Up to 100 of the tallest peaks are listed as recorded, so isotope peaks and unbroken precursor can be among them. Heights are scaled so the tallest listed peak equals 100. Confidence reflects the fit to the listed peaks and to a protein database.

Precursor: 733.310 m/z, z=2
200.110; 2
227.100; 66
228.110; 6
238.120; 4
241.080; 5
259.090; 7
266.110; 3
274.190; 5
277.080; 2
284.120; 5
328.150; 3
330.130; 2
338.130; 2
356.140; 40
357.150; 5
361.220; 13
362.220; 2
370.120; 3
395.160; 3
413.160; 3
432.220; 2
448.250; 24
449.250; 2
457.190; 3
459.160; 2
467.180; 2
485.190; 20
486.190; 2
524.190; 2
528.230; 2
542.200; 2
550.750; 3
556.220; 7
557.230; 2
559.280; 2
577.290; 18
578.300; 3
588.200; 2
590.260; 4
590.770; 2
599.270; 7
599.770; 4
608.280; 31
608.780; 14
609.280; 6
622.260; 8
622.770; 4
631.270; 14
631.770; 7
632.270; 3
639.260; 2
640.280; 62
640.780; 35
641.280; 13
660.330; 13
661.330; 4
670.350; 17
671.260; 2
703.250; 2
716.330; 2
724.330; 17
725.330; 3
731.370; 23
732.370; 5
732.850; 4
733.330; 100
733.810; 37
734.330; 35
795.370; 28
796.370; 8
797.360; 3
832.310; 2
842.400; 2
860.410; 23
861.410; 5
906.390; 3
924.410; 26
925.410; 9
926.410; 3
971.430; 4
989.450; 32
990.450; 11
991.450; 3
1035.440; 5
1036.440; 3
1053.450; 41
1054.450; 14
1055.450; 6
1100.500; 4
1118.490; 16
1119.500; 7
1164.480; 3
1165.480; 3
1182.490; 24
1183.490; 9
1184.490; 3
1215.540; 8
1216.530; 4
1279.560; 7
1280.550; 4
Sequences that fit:
- DAPEEEAM[Oxidation]ESSVR, 0.99
PTMs: oxidation on M8; Chemical formula: C57H92N16O27S; Calculated monoisotopic mass: 1464.6039 Da; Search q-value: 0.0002; Protein: Polymeric immunoglobulin receptor (Pigr, P15083); Taxon: Rattus norvegicus; Residues the ladder does not order: D1-A2, V12-R13
What each peak is: 640.280 is y(11)++ | 1053.450 is y(9) | 640.780 is y(11)++ isotope | 989.450 is y(9)-CH4SO | 608.280 is y(11)-CH4SO++ | 795.370 is y(7) | 924.410 is y(8) | 448.250 is y(4) | 1182.490 is y(10) | 731.370 is y(7)-CH4SO | 860.410 is y(8)-CH4SO | 485.190 is internal PEEE | 577.290 is y(5) | 724.330 is y(6) | 1118.490 is y(10)-CH4SO | 608.780 is y(11)-CH4SO++ isotope | 1054.450 is y(9) isotope | 631.270 is y(11)-H2O++ | 641.280 is y(11)++ 2nd isotope | 361.220 is y(3) | 660.330 is y(6)-CH4SO | 990.450 is y(9)-CH4SO isotope | 925.410 is y(8) isotope | 1183.490 is y(10) isotope | 796.370 is y(7) isotope | 631.770 is y(11)-H2O++ isotope | 1279.560 is y(11) | 1119.500 is y(10)-CH4SO isotope | 609.280 is y(11)-CH4SO++ 2nd isotope | 1055.450 is y(9) 2nd isotope | 284.120 is b(3) | 1035.440 is y(9)-H2O | 861.410 is y(8)-CH4SO isotope | 732.370 is y(7)-CH4SO isotope | 274.190 is y(2) | 661.330 is y(6)-CH4SO isotope | 725.330 is y(6) isotope | 1164.480 is y(10)-H2O | 926.410 is y(8) 2nd isotope | 906.390 is y(8)-H2O | 266.110 is b(3)-H2O | 395.160 is b(4)-H2O | 1165.480 is y(10)-H2O isotope | 991.450 is y(9)-CH4SO 2nd isotope | 1036.440 is y(9)-H2O isotope | 413.160 is b(4) | 632.270 is y(11)-H2O++ 2nd isotope | 1184.490 is y(10) 2nd isotope | 524.190 is b(5)-H2O | 330.130 is internal EEA | 449.250 is y(4) isotope | 486.190 is internal PEEE isotope | 362.220 is y(3) isotope | 671.260 is b(6) | 559.280 is y(5)-H2O | 542.200 is b(5)

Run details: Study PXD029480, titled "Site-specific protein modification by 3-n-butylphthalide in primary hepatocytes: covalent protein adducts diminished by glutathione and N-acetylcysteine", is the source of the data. The sample is from Rattus norvegicus. Enzymatic digestion was performed using trypsin. Data were collected on Q Exactive HF-X.